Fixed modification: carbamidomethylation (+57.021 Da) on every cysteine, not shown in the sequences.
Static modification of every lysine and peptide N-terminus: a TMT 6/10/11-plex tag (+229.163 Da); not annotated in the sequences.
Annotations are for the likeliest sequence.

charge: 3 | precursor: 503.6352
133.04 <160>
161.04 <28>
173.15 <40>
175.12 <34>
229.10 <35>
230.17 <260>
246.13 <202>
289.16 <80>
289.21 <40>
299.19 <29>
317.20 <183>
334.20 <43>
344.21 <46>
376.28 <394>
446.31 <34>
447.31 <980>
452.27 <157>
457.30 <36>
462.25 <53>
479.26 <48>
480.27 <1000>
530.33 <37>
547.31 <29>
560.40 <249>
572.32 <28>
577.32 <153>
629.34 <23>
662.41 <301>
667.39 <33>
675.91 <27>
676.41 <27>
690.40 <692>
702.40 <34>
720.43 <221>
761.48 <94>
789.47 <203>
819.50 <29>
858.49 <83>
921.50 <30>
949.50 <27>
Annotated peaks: 133.04 is immonium C(cam), 230.17 is cleaved tag, 289.21 is a1, 317.20 is b1, 376.28 is y1, 447.31 is y2, 452.27 is a2, 462.25 is b2-H2O, 480.27 is b2, 560.40 is y3, 577.32 is b3, 662.41 is a4, 690.40 is b4, 720.43 is y4, 761.48 is a5, 789.47 is b5, 819.50 is y5, 921.50 is a6, 949.50 is b6
Interpretation: SYPLVCIAK, probability 99%
Molecular formula: C64[13C]8H119N13[15N]2O17S
Mass error: -0.0 ppm
Share of listed intensity explained: 84%
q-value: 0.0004
Source protein: Liver carboxylesterase 1 (CES1, P23141)
Residues: 385-393
Species: Homo sapiens
Neutral mass: 1507.884 Da
Residues whose order the peaks leave open: none

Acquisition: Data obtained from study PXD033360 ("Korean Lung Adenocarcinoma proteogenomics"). The material is from Homo sapiens. Proteogenomic study of lung adenocarcinoma in never-smokers lacking EGFR and ALK alterations, integrating genome, transcriptome and TMT-based proteome and phosphoproteome of tumors and adjacent normal tissue. Tumors were classified into proliferation, immune, angiogenesis and metabolism subgroups with distinct outcomes. Each run is one high-pH fraction of a TMT 10-plex set mixing several patients' samples. The peptides result from digestion with trypsin. Instrument used: Q Exactive. Fragmentation used: HCD.